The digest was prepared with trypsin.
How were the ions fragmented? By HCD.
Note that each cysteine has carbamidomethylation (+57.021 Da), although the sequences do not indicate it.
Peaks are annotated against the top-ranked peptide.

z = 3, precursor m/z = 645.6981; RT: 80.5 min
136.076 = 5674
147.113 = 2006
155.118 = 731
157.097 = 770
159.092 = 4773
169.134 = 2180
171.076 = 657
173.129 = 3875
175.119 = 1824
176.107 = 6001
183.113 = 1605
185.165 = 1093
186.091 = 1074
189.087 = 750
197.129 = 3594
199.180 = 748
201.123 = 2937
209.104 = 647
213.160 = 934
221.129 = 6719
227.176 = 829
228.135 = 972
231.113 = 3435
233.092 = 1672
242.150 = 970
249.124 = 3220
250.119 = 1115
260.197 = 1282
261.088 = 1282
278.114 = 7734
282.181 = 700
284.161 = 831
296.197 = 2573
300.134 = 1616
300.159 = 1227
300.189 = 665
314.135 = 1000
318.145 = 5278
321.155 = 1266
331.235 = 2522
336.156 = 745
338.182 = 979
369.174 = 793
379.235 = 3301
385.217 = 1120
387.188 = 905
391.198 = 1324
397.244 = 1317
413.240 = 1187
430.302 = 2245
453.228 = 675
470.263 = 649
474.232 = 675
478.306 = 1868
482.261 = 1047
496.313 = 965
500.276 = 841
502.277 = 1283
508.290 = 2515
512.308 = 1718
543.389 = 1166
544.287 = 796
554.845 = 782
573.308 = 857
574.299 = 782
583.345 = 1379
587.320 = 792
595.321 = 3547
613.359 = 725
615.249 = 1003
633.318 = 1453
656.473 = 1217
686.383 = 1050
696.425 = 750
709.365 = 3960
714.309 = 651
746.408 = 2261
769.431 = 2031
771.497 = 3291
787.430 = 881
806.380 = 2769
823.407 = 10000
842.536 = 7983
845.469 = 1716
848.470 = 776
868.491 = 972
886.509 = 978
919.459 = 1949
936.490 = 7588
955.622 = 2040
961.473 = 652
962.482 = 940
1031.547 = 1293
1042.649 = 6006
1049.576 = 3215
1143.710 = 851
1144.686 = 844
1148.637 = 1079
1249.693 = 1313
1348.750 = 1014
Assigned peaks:
175.119  y1 +R
338.182  y2 +Y
508.290  y4 +GI
595.321  y5 +S
709.365  y6 +N
823.407  y7 +N
936.490  y8 +I
1049.576  y9 +I
1148.637  y10 +V
1249.693  y11 +T
1348.750  y12 +V
278.114  b2 +YN
391.198  b3 +L
587.320  b5 +PV
686.383  b6 +V
787.430  b7 +T
886.509  b8 +V
321.155  y2-17
806.380  y7-17
919.459  y8-17
261.088  b2-17
769.431  b7-18
868.491  b8-18
250.119  a2
296.197  int(PVV)
397.244  int(PVVT)
496.313  int(PVVTV)
136.076  imm(Y)
Proposed peptide: YNLPVVTVIINNSGIYR
Reliability: 0.99
Modified residues: none; Chemical formula: C89H143N23O25; Precursor error: +5.1 ppm; Neutral mass: 1934.072 Da; Order taken from the database: Y1-N2, P4-V5, G14-I15